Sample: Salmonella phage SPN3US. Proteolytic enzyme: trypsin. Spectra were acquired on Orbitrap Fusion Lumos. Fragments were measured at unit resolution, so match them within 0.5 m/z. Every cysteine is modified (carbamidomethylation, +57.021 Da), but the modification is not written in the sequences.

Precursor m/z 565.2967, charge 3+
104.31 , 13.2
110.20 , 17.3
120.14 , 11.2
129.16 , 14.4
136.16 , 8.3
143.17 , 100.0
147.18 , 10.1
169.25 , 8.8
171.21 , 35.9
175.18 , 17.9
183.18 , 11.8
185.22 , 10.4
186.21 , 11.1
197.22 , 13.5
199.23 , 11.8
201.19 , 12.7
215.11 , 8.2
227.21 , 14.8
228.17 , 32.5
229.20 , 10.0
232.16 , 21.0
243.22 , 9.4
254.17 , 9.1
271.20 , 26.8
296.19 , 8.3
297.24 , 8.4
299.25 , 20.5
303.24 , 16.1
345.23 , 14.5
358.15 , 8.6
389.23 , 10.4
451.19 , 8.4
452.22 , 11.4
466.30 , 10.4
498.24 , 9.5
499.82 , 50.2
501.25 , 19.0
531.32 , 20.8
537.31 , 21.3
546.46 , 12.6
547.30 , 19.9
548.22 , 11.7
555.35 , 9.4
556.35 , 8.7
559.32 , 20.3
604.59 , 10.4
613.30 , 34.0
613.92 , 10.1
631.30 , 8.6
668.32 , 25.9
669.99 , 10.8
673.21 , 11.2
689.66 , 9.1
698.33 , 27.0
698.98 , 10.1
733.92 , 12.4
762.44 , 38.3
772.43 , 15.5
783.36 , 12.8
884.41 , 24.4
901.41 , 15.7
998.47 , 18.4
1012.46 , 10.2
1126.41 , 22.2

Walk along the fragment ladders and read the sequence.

The precursor, m/z 565.2967 with charge state 3+, has neutral mass 1692.868 Da.

The y ions, taken from the C-terminus, build up from water plus a proton (19.018):
y1 175.18: +156.16 = R
y2 232.16: +56.98 = G
y3 345.23: +113.07 = L/I
y4 531.32: +186.09 = W
y5 668.32: +137.00 = H
y6 783.36: +115.04 = D
y7 884.41: +101.05 = T
y8 1012.46: +128.05 = K/Q
Remaining mass between the last y ion and MH+: 681.42 = a stretch of undetermined residues

b series, N-terminal residue first, counted from a proton (1.007):
b2 171.21: +170.20 = a gap (could be A + V, or G + L/I, in either order)
b3 228.17: +56.96 = G
b4 299.25: +71.08 = A

Given the precursor mass, the b ion at 299.25 and the y ion at 1012.46 break bonds that are 383.17 apart: a stretch of undetermined residues

Sequence with mass gaps: [170.20 Da]GA[383.17 Da](K/Q)TDHWLGR. I and L are not distinguished.

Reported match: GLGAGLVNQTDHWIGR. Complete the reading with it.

The gap of 170.20 is GL, calculated 170.106.
The gap of 383.17 is GLVN, calculated 383.217.
Whole peptide: calculated 1692.870 Da, measured 1692.868.

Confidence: confident, 99%
Fragment matches:
110.20	imm. H
143.17	a2
171.21	b2
175.18	y1
215.11	y2-NH3
228.17	b3
232.16	y2
271.20	a4
299.25	b4
345.23	y3
531.32	y4
559.32	precursor-H2O+++
613.30	y10++
668.32	y5
669.99	y11++
698.33	y12++
733.92	y13++
762.44	y14++
783.36	y6
884.41	y7
1012.46	y8